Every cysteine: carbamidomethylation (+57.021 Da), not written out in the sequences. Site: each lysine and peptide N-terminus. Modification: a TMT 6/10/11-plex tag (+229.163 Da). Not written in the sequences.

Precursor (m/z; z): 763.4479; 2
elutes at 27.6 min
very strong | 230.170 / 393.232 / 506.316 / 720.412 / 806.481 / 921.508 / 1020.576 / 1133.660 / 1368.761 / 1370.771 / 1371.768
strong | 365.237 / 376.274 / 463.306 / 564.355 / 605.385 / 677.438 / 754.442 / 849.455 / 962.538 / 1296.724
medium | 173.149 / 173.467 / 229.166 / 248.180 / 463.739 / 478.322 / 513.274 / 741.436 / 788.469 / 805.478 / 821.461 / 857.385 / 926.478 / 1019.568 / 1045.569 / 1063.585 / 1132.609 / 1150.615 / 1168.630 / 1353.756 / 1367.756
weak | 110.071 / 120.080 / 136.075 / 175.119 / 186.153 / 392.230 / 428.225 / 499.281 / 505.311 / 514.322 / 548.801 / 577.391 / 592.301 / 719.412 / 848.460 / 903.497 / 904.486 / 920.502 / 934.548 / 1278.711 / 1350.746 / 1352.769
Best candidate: YIVDELTSK, probability 99%
Calculated mass: 1524.8805 Da; Mass error: +0.5 ppm; Cleavages seen: 8 of 8; From protein: C-8 sterol isomerase (CTHT_0062240, G0SE32); Taxon: Chaetomium thermophilum; Observed mass: 1524.881 Da; Order not shown by the fragments: none
Peak assignments: immonium Y = 136.075, cleaved tag = 230.170, a1 = 365.237, y1 = 376.274, b1 = 393.232, y2 = 463.306, a2 = 478.322, b2 = 506.316, y3 = 564.355, a3 = 577.391, b3 = 605.385, y4 = 677.438, b4 = 720.412, precursor-H2O++ = 754.442, y5-H2O = 788.469, y5 = 806.481, a5 = 821.461, b5 = 849.455, y6-H2O = 903.497, y6-NH3 = 904.486, y6 = 921.508, a6 = 934.548, b6 = 962.538, y7 = 1020.576, b7-H2O = 1045.569, b7 = 1063.585, b8-H2O = 1132.609, y8 = 1133.660, b8 = 1150.615

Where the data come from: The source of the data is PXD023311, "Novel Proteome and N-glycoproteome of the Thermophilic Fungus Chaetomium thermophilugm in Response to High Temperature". Origin (species): Thermochaetoides thermophila. The sample: strain: CGMCC 3.17990; material: mycelium; medium: CCM medium; time: 3 days growth; temperature: 30, 50 and 55 °C mixed in one TMT set; fraction: 2. Enzyme: trypsin. Acquisition details: instrument Q Exactive Plus, fragmentation HCD.